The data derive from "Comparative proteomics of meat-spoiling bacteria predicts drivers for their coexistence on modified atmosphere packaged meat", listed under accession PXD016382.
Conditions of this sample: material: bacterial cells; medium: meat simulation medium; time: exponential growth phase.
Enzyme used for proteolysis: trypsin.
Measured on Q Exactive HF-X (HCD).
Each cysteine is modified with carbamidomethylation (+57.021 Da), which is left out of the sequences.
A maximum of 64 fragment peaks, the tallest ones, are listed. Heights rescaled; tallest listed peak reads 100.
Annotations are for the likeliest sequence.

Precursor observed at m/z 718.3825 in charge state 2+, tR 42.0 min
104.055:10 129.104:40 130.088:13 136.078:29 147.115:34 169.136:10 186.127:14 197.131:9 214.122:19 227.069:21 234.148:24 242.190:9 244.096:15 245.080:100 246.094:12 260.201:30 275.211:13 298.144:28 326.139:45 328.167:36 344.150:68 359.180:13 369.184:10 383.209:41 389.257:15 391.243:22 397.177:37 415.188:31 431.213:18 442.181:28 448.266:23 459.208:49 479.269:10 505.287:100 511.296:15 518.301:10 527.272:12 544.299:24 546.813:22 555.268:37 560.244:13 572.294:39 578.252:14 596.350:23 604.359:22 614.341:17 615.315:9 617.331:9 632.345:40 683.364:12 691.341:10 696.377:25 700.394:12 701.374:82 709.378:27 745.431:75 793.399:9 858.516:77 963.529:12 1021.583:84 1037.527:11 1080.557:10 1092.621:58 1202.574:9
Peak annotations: y1 +K at 147.115, y2 +K at 275.211, y3 +N at 389.257, y4 +E at 518.301, y5 +N at 632.345, y6 +L at 745.431, y7 +L at 858.516, y8 +Y at 1021.583, y8++ at 511.296, y9 +A at 1092.621, y9++ at 546.813, y10++ +V at 596.350, b2 +ED at 245.080, b3 +V at 344.150, b4 +A at 415.188, b5 +Y at 578.252, b6 +L at 691.341, y1-H2O at 129.104, y1-NH3 at 130.088, y5-H2O at 614.341, y5-NH3 at 615.315, b2-H2O at 227.069, b3-H2O at 326.139, b4-H2O at 397.177, b5-H2O at 560.244, parent-H2O++ at 709.378, internal NE at 244.096, imm Y at 136.078
Putative IDs:
1. EDVAYLLNENKK | firm, 99%
Mods: none; Chemical formula: C63H102N16O22; Calculated monoisotopic mass: 1434.7355 Da; Precursor error: +10.4 ppm; Bonds covered: 10 of 11; Source protein: Gamma-glutamyl phosphate reductase (proA, A0A2X0QBY5); Order taken from the database: E1-D2